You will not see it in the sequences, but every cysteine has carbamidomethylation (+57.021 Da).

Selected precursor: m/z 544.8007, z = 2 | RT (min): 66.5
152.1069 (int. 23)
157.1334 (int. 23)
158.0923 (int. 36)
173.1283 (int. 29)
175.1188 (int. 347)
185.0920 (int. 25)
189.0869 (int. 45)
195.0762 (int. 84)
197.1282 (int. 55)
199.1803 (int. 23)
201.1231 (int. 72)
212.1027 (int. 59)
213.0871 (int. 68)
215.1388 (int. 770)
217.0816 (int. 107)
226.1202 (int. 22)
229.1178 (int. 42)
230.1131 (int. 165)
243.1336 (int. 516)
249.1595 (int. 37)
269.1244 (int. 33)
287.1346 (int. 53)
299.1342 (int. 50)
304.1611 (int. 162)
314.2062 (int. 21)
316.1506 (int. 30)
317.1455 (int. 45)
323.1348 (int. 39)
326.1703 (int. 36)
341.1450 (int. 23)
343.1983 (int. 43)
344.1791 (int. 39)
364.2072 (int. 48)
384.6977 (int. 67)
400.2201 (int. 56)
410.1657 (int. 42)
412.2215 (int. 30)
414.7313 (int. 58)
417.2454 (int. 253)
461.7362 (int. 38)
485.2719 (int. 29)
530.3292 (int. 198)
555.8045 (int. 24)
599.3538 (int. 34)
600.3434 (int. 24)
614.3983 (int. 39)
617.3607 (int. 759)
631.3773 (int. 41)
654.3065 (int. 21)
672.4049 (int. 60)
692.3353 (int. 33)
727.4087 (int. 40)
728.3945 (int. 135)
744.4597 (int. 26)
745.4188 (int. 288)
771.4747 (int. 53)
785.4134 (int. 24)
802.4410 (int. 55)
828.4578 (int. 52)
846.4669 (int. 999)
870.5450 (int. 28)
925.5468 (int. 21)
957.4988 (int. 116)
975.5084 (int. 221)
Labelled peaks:
- 158.0923: y1-NH3
- 173.1283: internal-SL-CO
- 175.1188: y1
- 201.1231: internal-SL
- 212.1027: internal-TQ-H2O
- 215.1388: a2
- 230.1131: internal-TQ
- 243.1336: b2
- 287.1346: y2-NH3
- 299.1342: internal-TQS-H2O
- 304.1611: y2
- 314.2062: internal-SLL
- 317.1455: internal-TQS
- 326.1703: b3-H2O
- 344.1791: b3
- 364.2072: y6-H2O^2+
- 400.2201: y3-NH3
- 414.7313: y7-H2O^2+
- 417.2454: y3
- 530.3292: y4
- 599.3538: y5-H2O
- 617.3607: y5
- 727.4087: y6-H2O
- 728.3945: y6-NH3
- 745.4188: y6
- 828.4578: y7-H2O
- 846.4669: y7
- 957.4988: y8-H2O
- 975.5084: y8
Best match: LETQSLLER
Match confidence: near certain, 99%
Formula: C46H81N13O17
Theoretical neutral mass: 1087.5873 Da
Error: -0.5 ppm
Share of listed intensity explained: 80%
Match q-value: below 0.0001
Protein: Transcriptional regulator, GntR family (SPO1375, Q5LTN8)
Protein's organism: Ruegeria pomeroyi
Precursor neutral mass: 1087.587 Da
Order not shown by the fragments: none
Likely interfering peptide: SEVVEGVIVR (2+), giving b2 217.0816, b3 316.1506, y6 672.4049, y7 771.4747, y8 870.5450

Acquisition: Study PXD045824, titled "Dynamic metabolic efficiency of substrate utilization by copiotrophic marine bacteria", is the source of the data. Organisms in this study: Alteromonas macleodii and Ruegeria pomeroyi DSS-3. Conditions of this sample: strain: DSS-3; material: cells; medium: glucose + acetate. Protease: trypsin. The instrument was Orbitrap Fusion.